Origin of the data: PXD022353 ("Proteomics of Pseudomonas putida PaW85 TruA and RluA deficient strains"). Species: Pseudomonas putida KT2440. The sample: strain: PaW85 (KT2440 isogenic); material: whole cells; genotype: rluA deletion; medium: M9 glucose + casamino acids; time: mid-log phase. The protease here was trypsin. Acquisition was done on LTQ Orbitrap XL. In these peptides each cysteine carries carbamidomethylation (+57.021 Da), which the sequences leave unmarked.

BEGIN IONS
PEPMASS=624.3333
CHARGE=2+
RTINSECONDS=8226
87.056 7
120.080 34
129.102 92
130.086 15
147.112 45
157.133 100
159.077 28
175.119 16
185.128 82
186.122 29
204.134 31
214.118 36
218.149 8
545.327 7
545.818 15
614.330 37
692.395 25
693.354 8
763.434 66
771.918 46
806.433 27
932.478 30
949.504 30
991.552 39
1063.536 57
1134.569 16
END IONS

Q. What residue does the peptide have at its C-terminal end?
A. K, lysine.

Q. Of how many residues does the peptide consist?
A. 12 residues.

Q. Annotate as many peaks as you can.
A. 157.133 -> a2, 129.102 -> y1-H2O, 185.128 -> b2, 763.434 -> y7, 1063.536 -> y10, 147.112 -> y1, 120.080 -> immonium F, 949.504 -> y9, 692.395 -> y6, 1134.569 -> y11, 130.086 -> y1-NH3, 218.149 -> y2, 545.327 -> y5, 87.056 -> immonium N

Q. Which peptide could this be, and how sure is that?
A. IANGEAFDVLAK
Assignment confidence: high
Another precursor seems to contribute: SAVGKLFNDLGK/2 at m/z 624.85, with 159.077 -> b2, 204.134 -> y2, 693.354 -> y6, 806.433 -> y7, 932.478 -> b9, 991.552 -> y9